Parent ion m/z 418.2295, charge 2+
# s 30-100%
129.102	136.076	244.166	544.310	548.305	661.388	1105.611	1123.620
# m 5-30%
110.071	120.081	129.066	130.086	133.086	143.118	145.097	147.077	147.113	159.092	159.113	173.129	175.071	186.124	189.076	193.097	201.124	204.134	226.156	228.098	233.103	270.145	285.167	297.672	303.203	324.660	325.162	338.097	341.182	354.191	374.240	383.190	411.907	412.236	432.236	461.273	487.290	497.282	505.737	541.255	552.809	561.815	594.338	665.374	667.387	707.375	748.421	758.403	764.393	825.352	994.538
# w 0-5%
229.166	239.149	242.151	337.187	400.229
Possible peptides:
  SSLSSAVGK | 99%
Chemical formula: C34H62N10O14; Theoretical neutral mass: 834.4447 Da; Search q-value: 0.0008; Measured neutral mass: 834.444 Da
Peaks accounted for:
mz,ion
548.305,y6
661.388,y7
129.102,y1-H2O
204.134,y2
461.273,y5
147.077,a2
130.086,y1-NH3
748.421,y8
147.113,y1
303.203,y3
175.071,b2
270.145,b3-H2O
374.240,y4
186.124,y2-H2O

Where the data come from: The sample was sourced from Homo sapiens. Sample conditions: material: primary tumor tissue (colon); clinical group: colorectal adenocarcinoma; extract: HLA class I peptides (W6/32 immunoprecipitation). No enzymatic digestion preceded the measurement of these peptides. Acquired on Orbitrap Ascend.